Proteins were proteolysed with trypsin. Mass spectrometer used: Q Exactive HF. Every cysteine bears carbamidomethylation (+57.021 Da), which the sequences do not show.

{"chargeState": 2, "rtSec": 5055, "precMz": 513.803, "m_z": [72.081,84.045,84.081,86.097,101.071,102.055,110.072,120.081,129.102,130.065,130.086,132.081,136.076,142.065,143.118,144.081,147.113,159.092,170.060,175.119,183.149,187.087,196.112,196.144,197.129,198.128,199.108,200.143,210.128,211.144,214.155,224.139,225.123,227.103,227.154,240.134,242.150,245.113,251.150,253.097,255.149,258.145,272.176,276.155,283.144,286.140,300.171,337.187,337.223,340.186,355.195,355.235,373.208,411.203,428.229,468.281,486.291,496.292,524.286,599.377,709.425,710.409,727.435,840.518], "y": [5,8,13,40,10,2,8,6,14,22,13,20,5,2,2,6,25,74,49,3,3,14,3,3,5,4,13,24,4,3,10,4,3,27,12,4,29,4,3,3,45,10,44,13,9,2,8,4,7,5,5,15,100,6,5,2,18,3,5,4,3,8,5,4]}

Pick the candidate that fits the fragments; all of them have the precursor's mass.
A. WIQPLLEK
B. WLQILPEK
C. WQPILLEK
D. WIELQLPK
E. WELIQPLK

B, namely WLQILPEK.

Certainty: 0.99
Ions assigned: {"y1": 147.113, "y2": 276.155, "y3": 373.208, "y4": 486.291, "y5": 599.377, "y6": 727.435, "y7": 840.518, "b2": 300.171, "b3": 428.229, "y1-H2O": 129.102, "y1-NH3": 130.086, "y2-H2O": 258.145, "y3-H2O": 355.195, "y4-H2O": 468.281, "y6-H2O": 709.425, "y6-NH3": 710.409, "b3-NH3": 411.203, "b4-NH3": 524.286, "a2": 272.176, "int(LP-CO)": 183.149, "int(PE-CO)": 199.108, "int(LP)": 211.144, "int(LQ-CO)": 214.155, "int(PE)": 227.103, "int(LQ)": 242.150, "int(LPE)": 340.186, "int(LQI)": 355.235, "imm E-H2O": 84.045, "imm K-NH3": 84.081, "imm L/I": 86.097, "imm Q": 101.071, "imm E": 102.055, "imm W": 159.092}